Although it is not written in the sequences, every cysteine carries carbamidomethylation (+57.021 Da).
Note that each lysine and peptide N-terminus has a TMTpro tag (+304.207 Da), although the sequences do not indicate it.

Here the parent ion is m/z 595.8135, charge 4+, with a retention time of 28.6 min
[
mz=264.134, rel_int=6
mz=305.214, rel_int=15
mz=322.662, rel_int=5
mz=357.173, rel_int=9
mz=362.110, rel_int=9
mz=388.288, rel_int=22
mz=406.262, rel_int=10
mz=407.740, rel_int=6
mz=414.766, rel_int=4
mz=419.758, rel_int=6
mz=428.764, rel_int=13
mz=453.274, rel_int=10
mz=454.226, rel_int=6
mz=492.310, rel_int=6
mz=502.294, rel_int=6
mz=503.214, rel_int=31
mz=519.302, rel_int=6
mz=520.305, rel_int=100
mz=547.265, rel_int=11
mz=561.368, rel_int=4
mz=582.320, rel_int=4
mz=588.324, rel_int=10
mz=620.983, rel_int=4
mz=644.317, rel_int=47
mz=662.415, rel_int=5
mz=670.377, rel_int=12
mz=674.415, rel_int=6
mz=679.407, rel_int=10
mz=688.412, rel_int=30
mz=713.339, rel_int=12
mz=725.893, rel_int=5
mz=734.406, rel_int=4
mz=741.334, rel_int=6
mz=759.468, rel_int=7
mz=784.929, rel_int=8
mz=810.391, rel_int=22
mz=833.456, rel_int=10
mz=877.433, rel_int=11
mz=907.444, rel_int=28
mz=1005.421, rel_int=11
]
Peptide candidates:
#1 TNPPTQKPPS[+79.9663]PPMSGR, 99%
Mods: phosphorylation on S10
Formula: C88[13C]14H169N24[15N]4O32PS
Calculated monoisotopic mass: 2379.2267 Da
Precursor mass error: -0.8 ppm
Matched intensity: 79%
Measured neutral mass: 2379.225 Da
Fragment matches:
ion	m/z
cleaved tag	305.214
y6++	322.662
y7-H3PO4++	357.173
int PPS[+79.9663]	362.110
b1	406.262
y9-H3PO4++	454.226
a2	492.310
b2-H2O	502.294
y9++	503.214
b2	520.305
y5	547.265
int QK	561.368
y14+++	620.983
y6	644.317
int TQK	662.415
y10-H3PO4++	670.377
b7-H2O++	679.407
b7++	688.412
y7-H3PO4	713.339
y11-H3PO4++	734.406
int PTQK	759.468
y12-H3PO4++	784.929
y8-H3PO4	810.391
y13-H3PO4++	833.456
y9-H3PO4	907.444
y9	1005.421

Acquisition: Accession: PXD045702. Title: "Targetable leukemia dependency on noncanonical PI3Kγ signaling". The analysed material came from Homo sapiens. Experimental condition: extract: phosphopeptide enrichment (Fe-NTA). Proteolysis: trypsin. MS2 spectra: HCD, acquired on Orbitrap Fusion Lumos.